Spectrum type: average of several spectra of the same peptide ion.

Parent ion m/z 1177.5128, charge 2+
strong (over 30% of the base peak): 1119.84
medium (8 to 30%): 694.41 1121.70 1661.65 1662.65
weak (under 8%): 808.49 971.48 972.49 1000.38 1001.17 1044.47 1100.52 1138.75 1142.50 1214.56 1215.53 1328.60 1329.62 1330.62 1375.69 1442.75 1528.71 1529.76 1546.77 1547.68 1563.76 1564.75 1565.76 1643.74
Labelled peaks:
694.41  b(6)-H2O
808.49  y(7)
971.48  y(8)
1100.52  y(9)
1328.60  y(11)
1329.62  y(11) M+1
1529.76  b(13)-NH3
1546.77  b(13)
1547.68  b(13) M+1
1563.76  b(14)-H3PO4
1564.75  b(14)-H3PO4 M+1
1643.74  b(14)-H2O
1661.65  b(14)
1662.65  b(14) M+1
Possible identities: {"TSS(ph)KNNNSIDLEYDPYTGQK": "30%", "TS(ph)SKNNNSIDLEYDPYTGQK": "30%", "T(ph)SSKNNNSIDLEYDPYTGQK": "20%", "TSSKNNNS(ph)IDLEYDPYTGQK": "10%"}
The fragments leave the site open.

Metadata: Material from Plasmodium falciparum was analysed. Acquired with CID fragmentation. The fragment scans are low resolution (about ±0.5 m/z).